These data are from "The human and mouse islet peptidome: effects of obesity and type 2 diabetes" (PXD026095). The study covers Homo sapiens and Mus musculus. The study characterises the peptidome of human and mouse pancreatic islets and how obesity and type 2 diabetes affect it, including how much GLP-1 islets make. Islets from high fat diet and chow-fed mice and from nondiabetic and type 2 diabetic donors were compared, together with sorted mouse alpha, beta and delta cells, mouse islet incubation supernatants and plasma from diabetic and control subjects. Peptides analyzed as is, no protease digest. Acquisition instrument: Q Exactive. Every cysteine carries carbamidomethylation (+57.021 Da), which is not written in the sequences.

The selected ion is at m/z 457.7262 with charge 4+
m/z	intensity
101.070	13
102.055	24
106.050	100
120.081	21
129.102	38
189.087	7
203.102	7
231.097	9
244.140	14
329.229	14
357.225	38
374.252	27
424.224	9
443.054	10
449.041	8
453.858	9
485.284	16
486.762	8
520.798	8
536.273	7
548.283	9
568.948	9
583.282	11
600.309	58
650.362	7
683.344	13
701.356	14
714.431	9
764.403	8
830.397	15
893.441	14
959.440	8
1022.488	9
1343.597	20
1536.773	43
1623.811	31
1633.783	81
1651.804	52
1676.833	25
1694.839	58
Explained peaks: y_1 +S = 106.050, y_12 = 1343.597, b_2 +RS = 244.140, b_3 +L = 357.225, b_4 +Q = 485.284, b_5 +D = 600.309, b_6 +T = 701.356, b_7 +E = 830.397, b_8 +E = 959.440, b_14 = 1651.804, b_5-NH3 = 583.282, b_6-H2O = 683.344, b_14-H2O = 1633.783, a_3 = 329.229, a_14 = 1623.811, internal-TE-CO = 203.102, internal-TE = 231.097, immonium Q = 101.070, immonium E = 102.055, immonium F = 120.081
Interpretation: RSLQDTEEKSRSFSAS
Confidence in the match: 99%
Modified residues: none; Formula: C74H122N24O30; Calculated mass: 1826.8759 Da; Bonds covered: 9 of 15; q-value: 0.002; Protein: Pro-glucagon (GCG, P01275); Observed mass: 1826.876 Da; Order not fixed by the main ion series: R1-S2, K9-S14